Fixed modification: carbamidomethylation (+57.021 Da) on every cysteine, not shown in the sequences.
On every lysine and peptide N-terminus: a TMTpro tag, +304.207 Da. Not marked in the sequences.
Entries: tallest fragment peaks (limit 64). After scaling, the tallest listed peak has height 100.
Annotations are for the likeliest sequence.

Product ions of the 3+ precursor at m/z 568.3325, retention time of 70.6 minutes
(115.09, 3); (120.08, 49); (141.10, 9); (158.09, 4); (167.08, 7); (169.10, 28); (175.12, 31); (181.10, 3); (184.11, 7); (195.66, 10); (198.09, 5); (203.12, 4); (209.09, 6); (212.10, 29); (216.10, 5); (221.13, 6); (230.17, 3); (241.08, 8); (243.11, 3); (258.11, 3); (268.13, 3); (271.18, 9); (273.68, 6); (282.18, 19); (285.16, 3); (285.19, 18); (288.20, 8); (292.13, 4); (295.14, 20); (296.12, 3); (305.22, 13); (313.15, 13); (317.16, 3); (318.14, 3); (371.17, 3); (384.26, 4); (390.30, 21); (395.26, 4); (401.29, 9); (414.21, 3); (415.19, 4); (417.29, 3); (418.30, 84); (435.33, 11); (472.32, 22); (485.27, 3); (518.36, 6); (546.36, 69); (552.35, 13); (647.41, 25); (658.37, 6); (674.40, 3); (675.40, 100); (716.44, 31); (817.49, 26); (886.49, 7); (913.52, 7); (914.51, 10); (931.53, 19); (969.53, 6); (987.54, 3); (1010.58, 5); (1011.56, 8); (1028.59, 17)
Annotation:
  175.12 y1 +R
  288.20 y2 +L
  401.29 y3 +I
  472.32 y4 +A
  285.19 y5++ +P
  716.44 y6 +F
  817.49 y7 +T
  931.53 y8 +N
  1028.59 y9 +P
  418.30 b1 +I
  546.36 b2 +Q
  675.40 b3 +E
  886.49 b5 +PN
  987.54 b6 +T
  158.09 y1-NH3
  271.18 y2-NH3
  384.26 y3-NH3
  552.35 y5-NH3
  913.52 y8-H2O
  914.51 y8-NH3
  1010.58 y9-H2O
  1011.56 y9-NH3
  658.37 b3-NH3
  969.53 b6-H2O
  390.30 a1
  518.36 a2
  647.41 a3
  141.10 int. PA-CO
  169.10 int. PA
  184.11 int. PN-CO
  198.09 int. NT-H2O
  212.10 int. PN
  216.10 int. NT
  258.11 int. QE
  282.18 int. PAI
  295.14 int. PNT-H2O
  313.15 int. PNT
  395.26 int. PAIL
  120.08 immonium F
  305.22 whole tag
Top candidate: IQEPNTFPAILR
Confidence: 99%
Molecular formula: C72[13C]7H128N18[15N]2O21 | Monoisotopic mass: 1701.9738 Da | Precursor error: +1.1 ppm | Bonds covered: 11 of 11 | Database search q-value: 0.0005 | Precursor neutral mass: 1701.976 Da

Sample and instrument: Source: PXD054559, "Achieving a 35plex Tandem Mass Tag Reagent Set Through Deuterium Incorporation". Species: Homo sapiens. Sample details: material: cells. The protein sample was treated with trypsin for digestion. These are HCD spectra.